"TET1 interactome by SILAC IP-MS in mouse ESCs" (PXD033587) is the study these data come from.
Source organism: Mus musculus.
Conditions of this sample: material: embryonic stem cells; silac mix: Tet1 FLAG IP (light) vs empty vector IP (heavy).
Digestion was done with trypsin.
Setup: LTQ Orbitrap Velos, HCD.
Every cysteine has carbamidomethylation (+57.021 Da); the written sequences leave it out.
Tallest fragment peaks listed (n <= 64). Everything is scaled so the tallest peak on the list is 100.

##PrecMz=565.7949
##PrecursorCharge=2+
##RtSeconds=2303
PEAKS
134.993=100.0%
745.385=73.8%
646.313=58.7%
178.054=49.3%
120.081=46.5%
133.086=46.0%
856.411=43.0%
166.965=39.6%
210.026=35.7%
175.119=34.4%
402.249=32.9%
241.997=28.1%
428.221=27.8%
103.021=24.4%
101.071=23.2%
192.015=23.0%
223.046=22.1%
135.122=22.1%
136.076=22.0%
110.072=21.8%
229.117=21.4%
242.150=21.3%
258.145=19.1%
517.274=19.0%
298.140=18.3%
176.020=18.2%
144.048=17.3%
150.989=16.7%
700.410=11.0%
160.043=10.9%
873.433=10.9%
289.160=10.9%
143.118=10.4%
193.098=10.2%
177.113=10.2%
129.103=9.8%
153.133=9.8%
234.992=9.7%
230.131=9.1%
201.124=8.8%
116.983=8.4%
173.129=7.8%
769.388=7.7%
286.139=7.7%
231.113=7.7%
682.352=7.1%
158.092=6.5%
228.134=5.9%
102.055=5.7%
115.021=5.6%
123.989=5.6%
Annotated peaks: [(101.071, "imm Q"), (102.055, "imm E"), (158.092, "y1-NH3"), (175.119, "y1"), (258.145, "b3"), (289.160, "y2"), (402.249, "y3"), (428.221, "y7-H2O++"), (517.274, "y4"), (646.313, "y5"), (745.385, "y6"), (856.411, "y7-NH3"), (873.433, "y7")]
Match: SGLQVEDLNR, probability 0.99
Mods: none
Formula: C46H79N15O18
Mass error: +2.2 ppm
Explained intensity: 33%
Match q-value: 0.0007
From protein: Folylpolyglutamate synthase, mitochondrial (Fpgs, P48760)
Residues: 86-95
Precursor neutral mass: 1129.575 Da
Order not shown by the fragments: S1-L3